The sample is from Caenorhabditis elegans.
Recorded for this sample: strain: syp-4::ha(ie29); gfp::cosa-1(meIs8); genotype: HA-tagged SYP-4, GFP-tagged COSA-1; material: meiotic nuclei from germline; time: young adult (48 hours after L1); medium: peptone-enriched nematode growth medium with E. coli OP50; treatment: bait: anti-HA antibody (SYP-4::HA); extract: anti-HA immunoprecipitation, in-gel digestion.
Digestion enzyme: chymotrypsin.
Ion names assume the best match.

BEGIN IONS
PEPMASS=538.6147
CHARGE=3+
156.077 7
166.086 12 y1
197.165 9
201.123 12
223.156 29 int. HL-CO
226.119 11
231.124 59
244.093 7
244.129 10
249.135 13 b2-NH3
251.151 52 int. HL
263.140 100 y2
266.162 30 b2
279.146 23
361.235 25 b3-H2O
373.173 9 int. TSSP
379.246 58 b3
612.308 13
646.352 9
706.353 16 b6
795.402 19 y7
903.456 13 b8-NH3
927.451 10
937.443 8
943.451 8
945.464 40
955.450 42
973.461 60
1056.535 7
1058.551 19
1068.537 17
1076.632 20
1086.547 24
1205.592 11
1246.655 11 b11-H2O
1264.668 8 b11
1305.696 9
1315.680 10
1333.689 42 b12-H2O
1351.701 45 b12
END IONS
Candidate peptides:
  KHLPDDLTRTSSPF - 99%
Molecular formula: C71H112N20O23; Monoisotopic mass: 1612.8209 Da; Intensity explained: 52%; Bond coverage: 7 of 13; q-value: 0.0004; Protein match: Serine/threonine-protein phosphatase Pgam5, mitochondrial (pgam-5, Q09422); Location: 156-169; Species: Caenorhabditis elegans; Order taken from the database: K1-H2, P4-D6, T8-S11